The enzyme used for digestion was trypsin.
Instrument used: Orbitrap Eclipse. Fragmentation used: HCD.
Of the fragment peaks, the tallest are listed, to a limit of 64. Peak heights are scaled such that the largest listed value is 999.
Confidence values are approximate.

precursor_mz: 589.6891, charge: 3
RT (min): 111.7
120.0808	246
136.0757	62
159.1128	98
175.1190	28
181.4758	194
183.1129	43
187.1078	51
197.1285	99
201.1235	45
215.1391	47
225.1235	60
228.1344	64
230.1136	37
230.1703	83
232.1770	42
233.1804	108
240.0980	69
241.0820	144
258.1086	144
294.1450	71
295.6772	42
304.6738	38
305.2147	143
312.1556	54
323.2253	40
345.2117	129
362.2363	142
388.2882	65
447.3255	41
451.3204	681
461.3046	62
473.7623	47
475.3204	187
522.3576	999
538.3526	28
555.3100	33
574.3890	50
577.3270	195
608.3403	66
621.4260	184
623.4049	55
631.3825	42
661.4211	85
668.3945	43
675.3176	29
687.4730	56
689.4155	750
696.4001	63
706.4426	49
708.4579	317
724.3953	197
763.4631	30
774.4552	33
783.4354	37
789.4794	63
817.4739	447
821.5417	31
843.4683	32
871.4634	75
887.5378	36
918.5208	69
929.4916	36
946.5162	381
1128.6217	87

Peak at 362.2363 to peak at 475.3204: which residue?
For a gap of 113.0841, the match is leucine or isoleucine (L/I), with residue mass 113.0841.

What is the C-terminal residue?
K (lysine).

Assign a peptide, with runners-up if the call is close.
(+304.21)-GLDVQEISVAK(+304.21)
Reliability: high

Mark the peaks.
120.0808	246 ?
136.0757	62 ?
159.1128	98 int(SV-CO)
175.1190	28 ?
181.4758	194 ?
183.1129	43 int(IS-H2O)
187.1078	51 int(SV)
197.1285	99 ?
201.1235	45 int(IS)
215.1391	47 ?
225.1235	60 ?
228.1344	64 int(VQ)
230.1136	37 int(QE-CO)
230.1703	83 ?
232.1770	42 ?
233.1804	108 ?
240.0980	69 int(QE-H2O)
241.0820	144 ?
258.1086	144 int(QE)
294.1450	71 ?
295.6772	42 ?
304.6738	38 ?
305.2147	143 intact tag
312.1556	54 ?
323.2253	40 ?
345.2117	129 ?
362.2363	142 b1
388.2882	65 ?
447.3255	41 a2
451.3204	681 y1
461.3046	62 ?
473.7623	47 ?
475.3204	187 b2
522.3576	999 y2
538.3526	28 ?
555.3100	33 ?
574.3890	50 ?
577.3270	195 ?
608.3403	66 ?
621.4260	184 y3
623.4049	55 ?
631.3825	42 ?
661.4211	85 a4
668.3945	43 ?
675.3176	29 ?
687.4730	56 ?
689.4155	750 b4
696.4001	63 ?
706.4426	49 ?
708.4579	317 y4
724.3953	197 ?
763.4631	30 ?
774.4552	33 ?
783.4354	37 ?
789.4794	63 a5
817.4739	447 b5
821.5417	31 y5
843.4683	32 ?
871.4634	75 ?
887.5378	36 ?
918.5208	69 a6
929.4916	36 b6-NH3
946.5162	381 b6
1128.6217	87 b8-H2O

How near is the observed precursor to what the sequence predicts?
Against the calculated m/z of 589.6884, the error is +1.1 ppm.